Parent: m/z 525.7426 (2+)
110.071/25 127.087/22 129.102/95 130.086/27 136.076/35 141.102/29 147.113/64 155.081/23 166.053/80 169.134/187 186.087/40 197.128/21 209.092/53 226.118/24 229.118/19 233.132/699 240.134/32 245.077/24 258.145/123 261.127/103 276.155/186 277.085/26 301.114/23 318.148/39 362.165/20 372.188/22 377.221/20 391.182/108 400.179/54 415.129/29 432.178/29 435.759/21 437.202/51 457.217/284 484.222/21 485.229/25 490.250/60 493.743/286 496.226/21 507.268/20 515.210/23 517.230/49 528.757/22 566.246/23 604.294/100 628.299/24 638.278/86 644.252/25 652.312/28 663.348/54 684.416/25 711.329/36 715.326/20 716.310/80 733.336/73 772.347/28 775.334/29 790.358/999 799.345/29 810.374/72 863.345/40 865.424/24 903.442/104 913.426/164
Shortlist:
  M(ox)IGENVDEK (99%)
Mods: oxidation on M1 | Mass error: +0.7 ppm | Share of listed intensity explained: 66% | Bonds covered: 8 of 8 | From protein: Carbamoyl-phosphate synthase [ammonia], mitochondrial (CPS1, P31327) | Observed mass: 1049.471 Da | Order taken from the database: none
Peak identities: 147.113: y1, 276.155: y2, 391.182: y3, 490.250: y4, 604.294: y5, 733.336: y6, 790.358: y7, 903.442: y8, 261.127: b2, 318.148: b3, 775.334: b7, 129.102: y1-H2O, 130.086: y1-NH3, 258.145: y2-H2O, 715.326: y6-H2O, 716.310: y6-NH3, 772.347: y7-H2O, 197.128: b2-CH4SO, 711.329: b7-CH4SO, 233.132: a2, 493.743: precursor-CH4SO++, 517.230: precursor-NH3++, 245.077: internal DE, 301.114: internal GEN, 400.179: internal GENV

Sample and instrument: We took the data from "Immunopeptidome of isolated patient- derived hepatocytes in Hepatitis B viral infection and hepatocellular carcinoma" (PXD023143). Sample source (organism): Homo sapiens. Sample details: extract: HLA-I bound peptides (immunoprecipitation). The spectra come from peptides that were not subjected to protease digestion. The fragmentation method was HCD, and the measurements were made on Orbitrap Fusion Lumos.